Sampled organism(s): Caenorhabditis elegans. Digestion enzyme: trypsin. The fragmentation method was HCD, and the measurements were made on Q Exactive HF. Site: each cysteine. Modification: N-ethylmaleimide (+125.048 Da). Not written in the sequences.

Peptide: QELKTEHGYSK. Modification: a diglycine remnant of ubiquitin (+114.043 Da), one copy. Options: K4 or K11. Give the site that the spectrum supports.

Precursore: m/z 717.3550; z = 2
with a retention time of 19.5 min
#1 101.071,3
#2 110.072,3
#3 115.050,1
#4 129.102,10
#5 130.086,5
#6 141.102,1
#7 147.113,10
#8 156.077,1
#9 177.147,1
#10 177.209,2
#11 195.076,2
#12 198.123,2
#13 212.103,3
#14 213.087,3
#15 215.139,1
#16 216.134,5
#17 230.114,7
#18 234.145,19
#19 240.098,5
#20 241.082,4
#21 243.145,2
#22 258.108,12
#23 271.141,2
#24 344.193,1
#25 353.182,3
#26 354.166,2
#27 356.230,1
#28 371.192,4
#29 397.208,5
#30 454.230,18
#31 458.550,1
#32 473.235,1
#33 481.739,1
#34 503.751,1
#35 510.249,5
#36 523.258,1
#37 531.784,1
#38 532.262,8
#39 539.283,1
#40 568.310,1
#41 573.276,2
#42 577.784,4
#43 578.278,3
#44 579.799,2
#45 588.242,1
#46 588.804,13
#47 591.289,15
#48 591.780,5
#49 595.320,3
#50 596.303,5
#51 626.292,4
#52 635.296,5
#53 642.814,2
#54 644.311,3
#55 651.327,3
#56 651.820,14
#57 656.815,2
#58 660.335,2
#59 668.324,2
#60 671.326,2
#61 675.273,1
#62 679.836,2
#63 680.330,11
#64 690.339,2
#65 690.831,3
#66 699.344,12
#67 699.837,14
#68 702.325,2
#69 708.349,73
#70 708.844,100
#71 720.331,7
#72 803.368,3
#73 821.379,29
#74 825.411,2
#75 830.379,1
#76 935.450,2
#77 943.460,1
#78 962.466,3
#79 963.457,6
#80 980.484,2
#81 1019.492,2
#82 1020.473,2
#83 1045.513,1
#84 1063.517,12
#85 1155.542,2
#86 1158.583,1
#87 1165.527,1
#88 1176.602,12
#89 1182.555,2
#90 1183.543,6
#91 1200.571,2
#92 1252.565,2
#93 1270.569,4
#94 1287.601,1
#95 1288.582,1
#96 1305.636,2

A fit to y2 at 234.145, y4 at 454.230 and y7 at 821.379 is obtained with K4 and not with K11. Site = K4; peptide = QELK[+114.0429]TEHGYSK.

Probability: 0.99
Peak labels: y1 147.113; y2 234.145; y3 397.208; y4 454.230; y5 591.289; y6 720.331; y7 821.379; y8 1063.517; y8^2 532.262; y9 1176.602; y9^2 588.804; y10 1305.636; b2 258.108; b3 371.192; b7 980.484; b9 1200.571; b10 1287.601; y1-H2O 129.102; y1-NH3 130.086; y2-H2O 216.134; y5-H2O 573.276; y6-H2O 702.325; y7-H2O 803.368; y8-H2O 1045.513; y8-H2O^2 523.258; y9-H2O 1158.583; y9-H2O^2 579.799; b2-H2O 240.098; b2-NH3 241.082; b3-H2O 353.182; b3-NH3 354.166; b4-H2O 595.320; b4-NH3 596.303; b6-H2O 825.411; b7-H2O 962.466; b7-NH3 963.457; b7-H2O^2 481.739; b8-H2O 1019.492; b8-NH3 1020.473; b8-H2O^2 510.249; b9-H2O 1182.555; b9-NH3 1183.543; b9-H2O^2 591.780; b10-NH3 1270.569; b10-H2O^2 635.296; a1 101.071; a2 230.114; prec-H2O^2 708.349; prec-NH3^2 708.844; internal K[+114.0429]T 344.193; internal LK[+114.0429] 356.230; internal K[+114.0429]TE 473.235; immonium H 110.072